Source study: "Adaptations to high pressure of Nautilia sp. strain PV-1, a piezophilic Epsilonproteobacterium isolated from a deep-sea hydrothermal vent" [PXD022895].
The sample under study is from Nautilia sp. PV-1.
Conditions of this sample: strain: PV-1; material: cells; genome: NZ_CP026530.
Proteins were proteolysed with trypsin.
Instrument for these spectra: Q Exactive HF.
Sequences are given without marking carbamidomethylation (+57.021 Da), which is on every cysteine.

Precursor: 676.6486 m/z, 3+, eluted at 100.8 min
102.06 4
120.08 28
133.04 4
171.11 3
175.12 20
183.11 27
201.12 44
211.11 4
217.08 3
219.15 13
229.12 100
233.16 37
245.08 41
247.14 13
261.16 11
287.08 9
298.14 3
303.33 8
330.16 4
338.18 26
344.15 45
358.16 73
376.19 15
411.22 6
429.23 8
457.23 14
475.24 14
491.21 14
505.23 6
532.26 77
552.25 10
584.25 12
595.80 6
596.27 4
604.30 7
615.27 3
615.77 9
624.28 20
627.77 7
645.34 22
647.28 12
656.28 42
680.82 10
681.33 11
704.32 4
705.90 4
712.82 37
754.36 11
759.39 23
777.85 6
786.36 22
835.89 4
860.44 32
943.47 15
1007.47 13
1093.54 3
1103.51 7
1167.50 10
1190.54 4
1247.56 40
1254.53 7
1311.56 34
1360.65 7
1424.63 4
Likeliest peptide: IDEVFIGSCM(+15.99)TNIGHYR (confident)
Mods: oxidation on M10 | Elemental formula: C87H134N24O28S2 | Theoretical neutral mass: 2026.9241 Da | Bond coverage: 15 of 16 | From protein: Aconitate hydratase B (acnB, B9L6J0)
Assigned peaks: {"229.12": "b2+", "532.26": "y4+", "358.16": "b3+", "344.15": "internal-DEV", "201.12": "a2+", "656.28": "y11++", "245.08": "internal-DE", "1247.56": "y11-CH4SO+", "233.16": "internal-FI-CO", "712.82": "y12++", "1311.56": "y11+", "860.44": "y7+", "120.08": "Imm-F", "338.18": "y2+", "759.39": "y6+", "645.34": "y5+", "786.36": "y13++", "624.28": "y11-CH4SO++", "175.12": "y1+", "376.19": "internal-EVF", "943.47": "y8-CH4SO+", "475.24": "y3+", "491.21": "internal-DEVF", "457.23": "b4+", "1007.47": "y8+", "247.14": "internal-VF", "219.15": "internal-VF-CO", "647.28": "y11-H2O++", "584.25": "y9++", "754.36": "y13-CH4SO++", "261.16": "internal-FI", "681.33": "y12-CH4SO++ iso1", "1167.50": "y9+", "680.82": "y12-CH4SO++", "552.25": "y9-CH4SO++", "429.23": "a4+", "1103.51": "y9-CH4SO+", "1254.53": "y10+", "1360.65": "y12-CH4SO+", "604.30": "b5+", "627.77": "y10++", "777.85": "y13-NH3++", "133.04": "Imm-C(cam)", "330.16": "a3+", "1190.54": "y10-CH4SO+", "704.32": "y12-NH3++", "211.11": "b2-H2O+", "1424.63": "y12+", "835.89": "y14++", "102.06": "Imm-E", "171.11": "internal-IG", "217.08": "internal-DE-CO"}